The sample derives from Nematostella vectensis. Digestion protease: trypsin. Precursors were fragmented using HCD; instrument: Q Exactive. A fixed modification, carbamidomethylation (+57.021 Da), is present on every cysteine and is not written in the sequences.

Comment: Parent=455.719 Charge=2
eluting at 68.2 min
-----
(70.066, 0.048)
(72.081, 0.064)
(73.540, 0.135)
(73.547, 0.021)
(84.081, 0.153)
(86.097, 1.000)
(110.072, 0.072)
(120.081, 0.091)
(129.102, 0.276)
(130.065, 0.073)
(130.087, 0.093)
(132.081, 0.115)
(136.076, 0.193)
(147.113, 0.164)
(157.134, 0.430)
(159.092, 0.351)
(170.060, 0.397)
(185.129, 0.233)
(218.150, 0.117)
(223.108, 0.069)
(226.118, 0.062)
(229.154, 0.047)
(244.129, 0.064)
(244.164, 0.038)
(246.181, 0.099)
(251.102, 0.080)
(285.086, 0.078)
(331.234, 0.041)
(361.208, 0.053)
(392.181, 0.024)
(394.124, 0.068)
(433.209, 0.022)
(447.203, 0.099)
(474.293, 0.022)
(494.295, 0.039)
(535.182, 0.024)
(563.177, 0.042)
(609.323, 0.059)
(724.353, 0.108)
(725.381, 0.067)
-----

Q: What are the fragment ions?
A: y1 +K 147.113, y2 +A 218.150, y3 +L 331.234, y4 +Y 494.295, y5 +D 609.323, y6 +D 724.353, y1-H2O 129.102, y1-NH3 130.087, p-NH3++ 447.203, int LA-CO 157.134, int LA 185.129, int DYL 392.181, int DDY 394.124, imm. K-NH3 84.081, imm. L/I 86.097, imm. Y 136.076, imm. W 159.092

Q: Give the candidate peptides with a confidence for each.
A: WDDYLAK (prob. 99%)

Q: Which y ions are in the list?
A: y1, y2, y3, y4, y5 and y6.

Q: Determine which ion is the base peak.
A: It is imm. L/I at m/z 86.097: the immonium ion of leucine or isoleucine.

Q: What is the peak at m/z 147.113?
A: m/z 147.113: y1, the last residue (K), charge 1+.